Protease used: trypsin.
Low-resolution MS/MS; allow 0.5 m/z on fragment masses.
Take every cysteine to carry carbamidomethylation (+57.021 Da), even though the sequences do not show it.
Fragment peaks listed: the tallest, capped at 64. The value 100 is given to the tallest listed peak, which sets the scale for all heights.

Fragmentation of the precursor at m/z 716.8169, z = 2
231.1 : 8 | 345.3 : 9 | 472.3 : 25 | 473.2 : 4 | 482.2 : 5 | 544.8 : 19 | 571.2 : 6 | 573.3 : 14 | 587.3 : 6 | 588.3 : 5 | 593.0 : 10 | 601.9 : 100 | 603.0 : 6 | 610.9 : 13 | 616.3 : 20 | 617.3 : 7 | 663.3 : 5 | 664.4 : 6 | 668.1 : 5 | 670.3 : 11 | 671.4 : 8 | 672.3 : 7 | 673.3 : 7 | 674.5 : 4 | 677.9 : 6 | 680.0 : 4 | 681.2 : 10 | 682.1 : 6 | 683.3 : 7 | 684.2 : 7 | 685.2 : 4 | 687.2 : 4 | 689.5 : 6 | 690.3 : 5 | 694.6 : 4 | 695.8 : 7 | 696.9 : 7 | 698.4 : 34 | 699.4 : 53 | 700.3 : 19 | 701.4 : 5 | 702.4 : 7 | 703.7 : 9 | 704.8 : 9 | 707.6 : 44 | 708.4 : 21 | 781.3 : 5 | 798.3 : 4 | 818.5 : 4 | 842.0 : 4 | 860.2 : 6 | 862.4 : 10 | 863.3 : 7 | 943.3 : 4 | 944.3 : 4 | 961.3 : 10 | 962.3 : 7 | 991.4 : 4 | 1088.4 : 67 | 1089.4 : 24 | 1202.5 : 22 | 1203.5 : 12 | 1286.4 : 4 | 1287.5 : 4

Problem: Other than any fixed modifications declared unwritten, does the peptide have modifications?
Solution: The answer is no.

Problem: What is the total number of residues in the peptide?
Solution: Peptide length = 12 residues.

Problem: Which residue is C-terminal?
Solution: K = lysine.

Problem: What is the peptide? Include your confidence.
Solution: TENPECETPVEK (confidence 99%)

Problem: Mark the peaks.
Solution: 231.1 [b2] | 472.3 [y4] | 473.2 [y4 iso1] | 544.8 [y9(2+)] | 571.2 [b5] | 573.3 [y5] | 601.9 [y10(2+)] | 702.4 [y6] | 707.6 [parent-H2O(2+)] | 860.2 [b7] | 862.4 [y7] | 863.3 [y7 iso1] | 943.3 [b8-H2O] | 961.3 [b8] | 962.3 [b8 iso1] | 991.4 [y8] | 1088.4 [y9] | 1089.4 [y9 iso1] | 1202.5 [y10] | 1203.5 [y10 iso1] | 1286.4 [b11] | 1287.5 [b11 iso1]